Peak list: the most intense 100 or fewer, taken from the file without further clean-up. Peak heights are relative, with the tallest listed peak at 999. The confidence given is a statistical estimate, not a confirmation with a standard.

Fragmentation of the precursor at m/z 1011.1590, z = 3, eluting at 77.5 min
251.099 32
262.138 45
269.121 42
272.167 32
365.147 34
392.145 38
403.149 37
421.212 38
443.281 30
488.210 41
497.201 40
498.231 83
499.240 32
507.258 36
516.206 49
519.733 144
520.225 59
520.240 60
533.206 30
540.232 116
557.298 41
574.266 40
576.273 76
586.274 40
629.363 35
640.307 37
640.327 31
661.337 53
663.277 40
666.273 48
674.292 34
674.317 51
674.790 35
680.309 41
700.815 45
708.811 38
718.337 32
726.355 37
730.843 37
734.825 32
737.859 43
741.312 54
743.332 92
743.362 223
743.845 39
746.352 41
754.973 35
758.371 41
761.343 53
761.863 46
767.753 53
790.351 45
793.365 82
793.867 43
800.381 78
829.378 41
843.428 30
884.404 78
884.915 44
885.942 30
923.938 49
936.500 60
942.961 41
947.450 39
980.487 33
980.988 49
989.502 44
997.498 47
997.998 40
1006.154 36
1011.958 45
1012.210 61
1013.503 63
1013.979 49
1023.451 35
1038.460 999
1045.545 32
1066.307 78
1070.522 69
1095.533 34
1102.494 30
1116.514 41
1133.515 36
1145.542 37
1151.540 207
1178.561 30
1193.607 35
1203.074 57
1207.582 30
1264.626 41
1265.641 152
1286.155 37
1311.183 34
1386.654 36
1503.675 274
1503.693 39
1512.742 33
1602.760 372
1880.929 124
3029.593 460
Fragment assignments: 262.138 is y2 +DK; 540.232 is y4 +DY; 1038.460 is y9; 519.733 is y9^2+; 1151.540 is y10 +L; 576.273 is y10^2+; 1264.626 is y11 +L; 1116.514 is y20^2+; 743.362 is b10; 800.381 is b11 +G; 1070.522 is b14 +GNV; 1880.929 is b21; 1133.515 is y10-H2O; 498.231 is b7-H2O; 1503.675 is b18-H2O; 1602.760 is b19-H2O; 365.147 is int(YNS); 520.240 is y9^2+ isotope
Top candidate: GAGASATGGIGGNVYNSSVFLLPNGMVDYDK
How sure: 90%
Elemental formula: C132H203N35O45S | Precursor mass error: +5.2 ppm | Bonds covered: 8 of 30 | Measured neutral mass: 3030.455 Da | Residues the ladder does not order: G1-I10, G12-V14, Y15-F20, P23-V27, D28-Y29, D30-K31

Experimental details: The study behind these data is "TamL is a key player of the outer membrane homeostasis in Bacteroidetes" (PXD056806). This one is from Flavobacterium johnsoniae. Conditions of this sample: medium: CYE medium. The peptides come from proteins digested with trypsin. Mass spectrometer used: timsTOF Pro.